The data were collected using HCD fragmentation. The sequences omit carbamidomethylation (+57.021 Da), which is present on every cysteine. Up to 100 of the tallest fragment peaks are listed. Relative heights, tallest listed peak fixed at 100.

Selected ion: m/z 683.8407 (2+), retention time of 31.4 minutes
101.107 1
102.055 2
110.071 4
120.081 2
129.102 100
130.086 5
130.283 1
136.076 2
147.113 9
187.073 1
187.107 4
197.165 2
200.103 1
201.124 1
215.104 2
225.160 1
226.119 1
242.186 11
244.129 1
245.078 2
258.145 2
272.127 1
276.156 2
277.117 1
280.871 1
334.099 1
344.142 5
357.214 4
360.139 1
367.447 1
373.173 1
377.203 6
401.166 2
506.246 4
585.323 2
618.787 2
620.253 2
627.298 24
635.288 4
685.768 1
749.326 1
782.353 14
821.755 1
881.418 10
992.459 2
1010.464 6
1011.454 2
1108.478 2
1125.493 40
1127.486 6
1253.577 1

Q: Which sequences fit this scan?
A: IKDEVFEETEK
Chance of being right: 99%

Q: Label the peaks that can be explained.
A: 147.113 is y1, 276.156 is y2, 377.203 is y3, 506.246 is y4, 635.288 is y5, 782.353 is y6, 881.418 is y7, 1010.464 is y8, 1125.493 is y9, 1253.577 is y10, 627.298 is y10^2, 242.186 is b2, 357.214 is b3, 585.323 is b5, 129.102 is y1-18, 130.086 is y1-17, 258.145 is y2-18, 992.459 is y8-18, 1108.478 is y9-17, 618.787 is y10-17^2, 225.160 is b2-17, 244.129 is int(KD), 245.078 is int(DE), 277.117 is int(FE), 344.142 is int(DEV), 360.139 is int(EET), 373.173 is int(KDE), 101.107 is Imm-K, 102.055 is Imm-E, 120.081 is Imm-F

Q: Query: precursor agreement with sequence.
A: Calculation gives m/z 683.8405, hence an error of +0.3 ppm.